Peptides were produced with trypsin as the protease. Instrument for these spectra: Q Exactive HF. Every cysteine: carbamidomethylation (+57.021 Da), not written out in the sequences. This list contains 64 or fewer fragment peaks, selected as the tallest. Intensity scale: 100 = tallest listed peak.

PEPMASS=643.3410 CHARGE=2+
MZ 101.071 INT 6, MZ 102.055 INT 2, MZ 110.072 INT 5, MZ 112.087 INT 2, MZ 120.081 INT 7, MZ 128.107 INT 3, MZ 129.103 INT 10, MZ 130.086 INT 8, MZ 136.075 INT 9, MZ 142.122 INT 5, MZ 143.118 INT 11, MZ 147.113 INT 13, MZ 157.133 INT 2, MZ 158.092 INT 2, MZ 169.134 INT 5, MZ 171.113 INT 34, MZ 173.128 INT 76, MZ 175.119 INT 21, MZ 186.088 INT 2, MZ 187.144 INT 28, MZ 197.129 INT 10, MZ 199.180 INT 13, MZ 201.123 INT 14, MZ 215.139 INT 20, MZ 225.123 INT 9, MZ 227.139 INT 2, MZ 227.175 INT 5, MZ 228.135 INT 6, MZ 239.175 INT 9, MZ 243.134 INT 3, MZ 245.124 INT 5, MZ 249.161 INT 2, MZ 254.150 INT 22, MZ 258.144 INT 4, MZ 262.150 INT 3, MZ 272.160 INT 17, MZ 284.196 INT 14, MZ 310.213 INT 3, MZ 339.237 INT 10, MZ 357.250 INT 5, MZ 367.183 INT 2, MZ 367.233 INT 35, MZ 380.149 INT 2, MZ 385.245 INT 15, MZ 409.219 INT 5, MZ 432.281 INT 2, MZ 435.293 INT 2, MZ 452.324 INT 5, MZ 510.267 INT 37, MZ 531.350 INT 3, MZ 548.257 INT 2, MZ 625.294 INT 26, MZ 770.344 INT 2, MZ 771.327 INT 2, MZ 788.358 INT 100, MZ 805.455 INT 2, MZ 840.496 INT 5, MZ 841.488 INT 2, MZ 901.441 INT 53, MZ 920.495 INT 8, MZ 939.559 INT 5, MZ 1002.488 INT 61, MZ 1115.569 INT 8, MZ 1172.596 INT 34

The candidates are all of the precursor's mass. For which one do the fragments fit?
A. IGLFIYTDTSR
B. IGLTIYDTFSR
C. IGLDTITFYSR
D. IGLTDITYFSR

B: IGLTIYDTFSR.

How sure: very high, 99%
Identified fragments: imm R-NH3 112.087, imm F 120.081, imm Y 136.075, a2+ 143.118, y1-NH3+ 158.092, b2+ 171.113, y1+ 175.119, int. LT-CO 187.144, int. LT-H2O 197.129, int. LT 215.139, y2-NH3+ 245.124, int. GLT-H2O 254.150, y2+ 262.150, int. GLT 272.160, b3+ 284.196, a4+ 357.250, b4-H2O+ 367.233, b4+ 385.245, y3+ 409.219, y4+ 510.267, y5+ 625.294, y6-H2O+ 770.344, y6-NH3+ 771.327, y6+ 788.358, y7+ 901.441, y8+ 1002.488, y9+ 1115.569, y10+ 1172.596